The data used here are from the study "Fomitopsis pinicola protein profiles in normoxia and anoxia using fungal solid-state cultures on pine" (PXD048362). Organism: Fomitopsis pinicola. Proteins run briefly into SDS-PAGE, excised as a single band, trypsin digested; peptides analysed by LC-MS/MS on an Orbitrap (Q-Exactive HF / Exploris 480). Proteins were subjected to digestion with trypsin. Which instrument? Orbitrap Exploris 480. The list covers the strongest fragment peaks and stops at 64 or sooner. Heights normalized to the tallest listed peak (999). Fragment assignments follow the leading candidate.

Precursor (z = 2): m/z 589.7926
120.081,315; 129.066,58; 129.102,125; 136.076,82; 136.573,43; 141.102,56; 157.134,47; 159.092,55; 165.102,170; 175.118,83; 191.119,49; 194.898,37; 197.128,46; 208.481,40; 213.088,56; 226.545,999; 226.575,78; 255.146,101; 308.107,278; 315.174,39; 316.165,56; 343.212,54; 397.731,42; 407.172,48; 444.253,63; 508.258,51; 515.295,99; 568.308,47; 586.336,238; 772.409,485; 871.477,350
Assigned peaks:
175.118: y1+
343.212: y3+
444.253: y4+
515.295: y5+
586.336: y6+
772.409: y7+
871.477: y8+
308.107: b2+
407.172: b3+
255.146: y2-NH3+
120.081: imm F
159.092: imm W
First choice: FC[Carbamidomethyl]VWAATAPR
P(correct): 0.99
Theoretical neutral mass: 1177.5702 Da; Precursor error: +0.3 ppm; Matched intensity: 51%; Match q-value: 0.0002; Source protein: NAD-binding protein (FOMPIDRAFT_153578, S8FIU1); Position in protein: 232-241; Observed mass: 1177.571 Da; Stretches of unproven order: F1-C2, A8-P9